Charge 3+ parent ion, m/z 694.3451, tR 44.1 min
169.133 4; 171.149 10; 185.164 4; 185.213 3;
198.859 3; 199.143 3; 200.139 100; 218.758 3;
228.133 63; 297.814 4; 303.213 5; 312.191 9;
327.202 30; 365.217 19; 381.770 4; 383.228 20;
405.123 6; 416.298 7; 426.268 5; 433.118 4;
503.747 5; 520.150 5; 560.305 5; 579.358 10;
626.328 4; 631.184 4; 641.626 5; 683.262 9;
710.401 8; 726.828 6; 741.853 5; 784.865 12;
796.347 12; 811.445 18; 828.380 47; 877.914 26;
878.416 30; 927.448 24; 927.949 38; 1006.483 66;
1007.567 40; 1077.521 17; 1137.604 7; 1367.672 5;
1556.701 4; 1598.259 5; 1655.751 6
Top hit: (cam)-GLVVSSDDDEPVTMYLRK
Posterior probability: 0.70
Peak identities:
169.133 4 unknown; 171.149 10 internal VV-28; 185.164 4 unknown; 185.213 3 unknown;
198.859 3 unknown; 199.143 3 internal VV; 200.139 100 a(2); 218.758 3 unknown;
228.133 63 b(2); 297.814 4 unknown; 303.213 5 y(2); 312.191 9 unknown;
327.202 30 b(3); 365.217 19 unknown; 381.770 4 unknown; 383.228 20 unknown;
405.123 6 internal SSDD; 416.298 7 y(3); 426.268 5 b(4); 433.118 4 internal SDDD;
503.747 5 unknown; 520.150 5 unknown; 560.305 5 unknown; 579.358 10 y(4);
626.328 4 unknown; 631.184 4 unknown; 641.626 5 unknown; 683.262 9 unknown;
710.401 8 y(5); 726.828 6 unknown; 741.853 5 unknown; 784.865 12 y(13)^2+;
796.347 12 unknown; 811.445 18 y(6); 828.380 47 y(14)^2+; 877.914 26 y(15)^2+;
878.416 30 y(15)^2+ M+1; 927.448 24 y(16)^2+; 927.949 38 y(16)^2+ M+1; 1006.483 66 unknown;
1007.567 40 y(8); 1077.521 17 unknown; 1137.604 7 unknown; 1367.672 5 unknown;
1556.701 4 unknown; 1598.259 5 unknown; 1655.751 6 y(14)

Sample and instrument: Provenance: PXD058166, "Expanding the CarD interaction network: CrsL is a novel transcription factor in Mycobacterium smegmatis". The sample derives from Mycolicibacterium smegmatis. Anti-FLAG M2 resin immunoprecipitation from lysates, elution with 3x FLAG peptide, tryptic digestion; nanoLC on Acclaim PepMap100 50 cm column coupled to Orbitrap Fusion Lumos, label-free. For digestion, trypsin was used. Acquisition details: instrument Orbitrap Fusion Lumos, fragmentation HCD.